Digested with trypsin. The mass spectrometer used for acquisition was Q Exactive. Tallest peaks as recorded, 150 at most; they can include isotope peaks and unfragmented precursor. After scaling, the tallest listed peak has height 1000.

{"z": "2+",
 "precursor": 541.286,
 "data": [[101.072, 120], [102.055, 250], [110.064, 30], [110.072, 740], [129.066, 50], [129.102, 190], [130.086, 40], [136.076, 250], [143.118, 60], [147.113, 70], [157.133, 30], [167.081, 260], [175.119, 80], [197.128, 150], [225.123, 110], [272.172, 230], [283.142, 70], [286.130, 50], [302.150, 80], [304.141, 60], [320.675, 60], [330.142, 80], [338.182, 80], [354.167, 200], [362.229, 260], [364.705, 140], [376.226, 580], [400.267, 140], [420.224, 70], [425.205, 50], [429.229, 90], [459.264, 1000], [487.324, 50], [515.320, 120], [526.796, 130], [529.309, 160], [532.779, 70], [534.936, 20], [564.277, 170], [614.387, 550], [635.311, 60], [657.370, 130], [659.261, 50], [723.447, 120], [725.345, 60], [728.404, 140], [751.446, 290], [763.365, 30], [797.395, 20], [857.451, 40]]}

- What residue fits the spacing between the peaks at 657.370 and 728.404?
  It works out to 71.034, which fits alanine (A) (residue mass 71.037).

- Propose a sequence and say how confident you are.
  1) (pyro)-QIEAQEKPR (0.99)

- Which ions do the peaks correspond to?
  * 101.072 = imm Q
* 102.055 = imm E
* 175.119 = y1
* 197.128 = a2
* 225.123 = b2
* 272.172 = y2
* 320.675 = y5-NH3^2
* 354.167 = b3
* 364.705 = y6^2
* 400.267 = y3
* 420.224 = y7-H2O^2
* 425.205 = b4
* 429.229 = y7^2
* 529.309 = y4
* 532.779 = parent-NH3^2
* 657.370 = y5
* 728.404 = y6
* 857.451 = y7

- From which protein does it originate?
  Spectrin beta chain, non-erythrocytic 1 (Sptbn1, Q62261), residues 1933 to 1941.

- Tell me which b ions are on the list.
  b2, b3 and b4.